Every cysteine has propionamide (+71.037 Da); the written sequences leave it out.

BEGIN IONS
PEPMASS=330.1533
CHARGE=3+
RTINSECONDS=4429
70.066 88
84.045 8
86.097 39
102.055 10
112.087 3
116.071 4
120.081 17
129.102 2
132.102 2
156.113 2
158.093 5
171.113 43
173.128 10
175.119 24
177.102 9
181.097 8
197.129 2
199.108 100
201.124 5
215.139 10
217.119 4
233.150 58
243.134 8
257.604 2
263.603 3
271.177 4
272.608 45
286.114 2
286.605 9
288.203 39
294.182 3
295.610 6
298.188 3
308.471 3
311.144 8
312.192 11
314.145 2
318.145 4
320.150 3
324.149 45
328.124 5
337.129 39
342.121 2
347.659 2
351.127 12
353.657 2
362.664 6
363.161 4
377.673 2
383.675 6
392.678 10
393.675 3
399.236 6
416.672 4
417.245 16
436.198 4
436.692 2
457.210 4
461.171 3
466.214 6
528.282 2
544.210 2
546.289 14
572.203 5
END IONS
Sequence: GFSLEELR with a calcium ion in place of two protons (+37.947 Da) (unlocalised)
Confidence: probable, 90%
Other contenders: none
Protein: Large ribosomal subunit protein eL13 (RPL13, P26373) | Organism: Homo sapiens | Measured neutral mass: 987.438 Da
Peak labels:
immonium E-18	84.045
immonium L/I	86.097
immonium E	102.055
immonium R-17	112.087
immonium F	120.081
y1-17	158.093
y1	175.119
a2	177.102
y2-17	271.177
y2	288.203
y7^3	311.144
prec-18^3	324.149
y6-18^2	383.675
y6^2	392.678
y3-18	399.236
y3	417.245
y7-18^2	457.210
y7^2	466.214
a5	544.210
b5	572.203

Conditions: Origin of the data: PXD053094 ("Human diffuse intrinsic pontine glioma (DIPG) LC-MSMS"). Sample source (organism): Homo sapiens. Sample details: material: anti-Flag immunoprecipitate from whole-cell lysate; extract: Flag affinity pull-down, SDS-PAGE gel bands. Enzyme used for proteolysis: trypsin. MS2 spectra: HCD, acquired on Q Exactive HF.